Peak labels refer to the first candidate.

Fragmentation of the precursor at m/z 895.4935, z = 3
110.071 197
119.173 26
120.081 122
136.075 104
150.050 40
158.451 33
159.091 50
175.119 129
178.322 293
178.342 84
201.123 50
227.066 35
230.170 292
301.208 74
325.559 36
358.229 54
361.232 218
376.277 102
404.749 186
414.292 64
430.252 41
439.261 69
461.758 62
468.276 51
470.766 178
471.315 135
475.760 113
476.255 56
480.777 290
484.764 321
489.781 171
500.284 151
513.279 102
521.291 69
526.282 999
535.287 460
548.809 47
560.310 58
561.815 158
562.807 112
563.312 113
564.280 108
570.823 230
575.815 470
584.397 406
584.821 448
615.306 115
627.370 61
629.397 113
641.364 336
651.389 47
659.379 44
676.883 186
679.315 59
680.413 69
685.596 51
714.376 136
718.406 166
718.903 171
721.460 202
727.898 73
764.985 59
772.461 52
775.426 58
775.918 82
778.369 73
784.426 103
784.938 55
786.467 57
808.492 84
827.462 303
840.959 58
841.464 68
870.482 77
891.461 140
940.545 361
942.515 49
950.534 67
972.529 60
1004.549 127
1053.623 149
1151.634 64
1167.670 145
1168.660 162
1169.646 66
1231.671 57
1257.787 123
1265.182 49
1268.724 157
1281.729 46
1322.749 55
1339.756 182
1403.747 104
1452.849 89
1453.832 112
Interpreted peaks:
  175.119 y1
  564.280 y4
  679.315 y5
  778.369 y6
  891.461 y7
  1004.549 y8
  1231.671 y10
  1403.747 y12
  358.229 b1
  471.315 b2
  584.397 b3
  721.460 b4
  361.232 b4++
  808.492 b5
  404.749 b5++
  484.764 b6++
  535.287 b7++
  584.821 b8++
  1281.729 b9
  641.364 b9++
  676.883 b10++
  784.426 b12++
  840.959 b13++
  500.284 y4-CH4SO
  615.306 y5-CH4SO
  714.376 y6-CH4SO
  827.462 y7-CH4SO
  940.545 y8-CH4SO
  1167.670 y10-CH4SO
  1268.724 y11-CH4SO
  1339.756 y12-CH4SO
  1452.849 y13-CH4SO
  475.760 b6-H2O++
  476.255 b6-NH3++
  526.282 b7-H2O++
  575.815 b8-H2O++
  718.406 b11-H2O++
  775.426 b12-H2O++
  775.918 b12-NH3++
  201.123 int(TV)
  110.071 H immonium
  230.170 whole tag
  718.903 b11-H2O++ isotope
  841.464 b13++ isotope
Candidate: [TMT6plex]-QLLHSC[Carbamidomethyl]TVIATNILLVDEIM[Oxidation]R
Conf.: almost certain, 99%
Elemental formula: C114[13C]4H203N30[15N]O35S2
Calculated monoisotopic mass: 2683.4604 Da
Precursor mass error: -0.6 ppm
Share of listed intensity explained: 65%
Neutral mass: 2683.459 Da
Order not shown by the fragments: E18-M20

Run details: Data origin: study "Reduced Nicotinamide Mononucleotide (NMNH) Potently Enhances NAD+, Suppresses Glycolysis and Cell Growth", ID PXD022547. organism=Homo sapiens. Sample details: material: cultured cells. Proteolysis: trypsin. The peptide ions were fragmented by HCD; the mass spectrometer was Orbitrap Fusion Lumos.